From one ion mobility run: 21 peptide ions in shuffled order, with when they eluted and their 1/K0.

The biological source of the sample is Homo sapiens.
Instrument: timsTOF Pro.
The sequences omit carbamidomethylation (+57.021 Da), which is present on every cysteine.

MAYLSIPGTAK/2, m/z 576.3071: 56.7 min, 1/K0 0.890
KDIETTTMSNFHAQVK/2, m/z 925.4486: 48.3 min, 1/K0 1.147
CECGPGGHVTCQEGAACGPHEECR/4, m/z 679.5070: 23.5 min, 1/K0 0.925
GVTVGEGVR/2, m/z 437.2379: 24.7 min, 1/K0 0.788
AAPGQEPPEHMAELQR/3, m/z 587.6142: 34.3 min, 1/K0 0.827
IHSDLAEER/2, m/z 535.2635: 18.3 min, 1/K0 0.861
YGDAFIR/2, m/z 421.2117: 37.1 min, 1/K0 0.778
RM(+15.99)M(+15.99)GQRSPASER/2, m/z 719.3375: 30.6 min, 1/K0 0.970
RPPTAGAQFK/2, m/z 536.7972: 17.1 min, 1/K0 0.869
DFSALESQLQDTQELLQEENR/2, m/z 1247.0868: 94.0 min, 1/K0 1.298
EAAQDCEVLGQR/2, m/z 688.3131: 30.5 min, 1/K0 0.949
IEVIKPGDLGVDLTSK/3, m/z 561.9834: 65.5 min, 1/K0 0.812
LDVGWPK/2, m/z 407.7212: 49.5 min, 1/K0 0.763
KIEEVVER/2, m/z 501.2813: 21.0 min, 1/K0 0.831
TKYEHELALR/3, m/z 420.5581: 25.3 min, 1/K0 0.799
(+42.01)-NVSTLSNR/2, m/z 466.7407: 15.8 min, 1/K0 0.797
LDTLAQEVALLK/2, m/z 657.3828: 75.7 min, 1/K0 0.958
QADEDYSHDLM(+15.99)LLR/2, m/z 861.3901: 55.3 min, 1/K0 1.124
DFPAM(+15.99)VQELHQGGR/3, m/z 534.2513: 43.7 min, 1/K0 0.829
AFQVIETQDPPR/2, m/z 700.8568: 46.4 min, 1/K0 0.999
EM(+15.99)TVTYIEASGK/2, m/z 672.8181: 36.2 min, 1/K0 0.951